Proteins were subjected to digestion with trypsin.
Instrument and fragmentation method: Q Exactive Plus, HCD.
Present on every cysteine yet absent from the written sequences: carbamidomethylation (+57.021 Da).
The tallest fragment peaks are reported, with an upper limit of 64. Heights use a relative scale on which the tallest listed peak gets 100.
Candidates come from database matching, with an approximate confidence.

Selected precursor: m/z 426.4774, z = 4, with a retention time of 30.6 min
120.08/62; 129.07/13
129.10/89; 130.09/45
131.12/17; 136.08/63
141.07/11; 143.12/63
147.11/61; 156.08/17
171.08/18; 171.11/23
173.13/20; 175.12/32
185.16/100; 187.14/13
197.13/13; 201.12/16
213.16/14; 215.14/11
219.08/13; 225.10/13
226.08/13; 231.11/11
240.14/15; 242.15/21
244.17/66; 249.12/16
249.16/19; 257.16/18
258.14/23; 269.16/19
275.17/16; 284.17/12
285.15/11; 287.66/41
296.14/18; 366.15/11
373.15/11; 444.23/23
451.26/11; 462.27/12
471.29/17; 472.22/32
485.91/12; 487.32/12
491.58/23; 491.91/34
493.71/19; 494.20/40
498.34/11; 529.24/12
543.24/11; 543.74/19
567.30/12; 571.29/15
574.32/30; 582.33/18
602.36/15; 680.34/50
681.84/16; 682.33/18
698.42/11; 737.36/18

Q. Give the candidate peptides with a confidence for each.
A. VIQNDGHSHLDVIQK 0.99

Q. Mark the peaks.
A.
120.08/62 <unassigned>; 129.07/13 <unassigned>
129.10/89 <y1-H2O>; 130.09/45 <y1-NH3>
131.12/17 <unassigned>; 136.08/63 <unassigned>
141.07/11 <unassigned>; 143.12/63 <unassigned>
147.11/61 <y1>; 156.08/17 <unassigned>
171.08/18 <unassigned>; 171.11/23 <unassigned>
173.13/20 <unassigned>; 175.12/32 <unassigned>
185.16/100 <a2>; 187.14/13 <unassigned>
197.13/13 <unassigned>; 201.12/16 <unassigned>
213.16/14 <b2>; 215.14/11 <unassigned>
219.08/13 <unassigned>; 225.10/13 <unassigned>
226.08/13 <unassigned>; 231.11/11 <unassigned>
240.14/15 <unassigned>; 242.15/21 <unassigned>
244.17/66 <y4++>; 249.12/16 <unassigned>
249.16/19 <unassigned>; 257.16/18 <y2-H2O>
258.14/23 <y2-NH3>; 269.16/19 <unassigned>
275.17/16 <y2>; 284.17/12 <unassigned>
285.15/11 <unassigned>; 287.66/41 <unassigned>
296.14/18 <unassigned>; 366.15/11 <unassigned>
373.15/11 <unassigned>; 444.23/23 <unassigned>
451.26/11 <unassigned>; 462.27/12 <unassigned>
471.29/17 <unassigned>; 472.22/32 <unassigned>
485.91/12 <unassigned>; 487.32/12 <y4>
491.58/23 <unassigned>; 491.91/34 <unassigned>
493.71/19 <unassigned>; 494.20/40 <unassigned>
498.34/11 <unassigned>; 529.24/12 <unassigned>
543.24/11 <unassigned>; 543.74/19 <unassigned>
567.30/12 <y10++>; 571.29/15 <unassigned>
574.32/30 <unassigned>; 582.33/18 <unassigned>
602.36/15 <y5>; 680.34/50 <unassigned>
681.84/16 <y12++>; 682.33/18 <unassigned>
698.42/11 <unassigned>; 737.36/18 <y13-NH3++>